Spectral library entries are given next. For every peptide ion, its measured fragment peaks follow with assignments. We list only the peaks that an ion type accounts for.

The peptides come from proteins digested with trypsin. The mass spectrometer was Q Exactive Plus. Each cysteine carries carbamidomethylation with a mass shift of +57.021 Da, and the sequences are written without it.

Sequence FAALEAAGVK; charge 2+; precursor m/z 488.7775
86.097 : 100 immonium L/I
120.081 : 26 immonium F
72.081 : 15 immonium V
129.102 : 14 y1-18
147.112 : 14 y1
758.435 : 13 y8
191.117 : 10 a2
219.113 : 9 b2
84.081 : 7 immonium K-17
829.474 : 6 y9
687.400 : 5 y7
130.086 : 5 y1-17
574.319 : 4 y6
ID confidence: very strong, 99%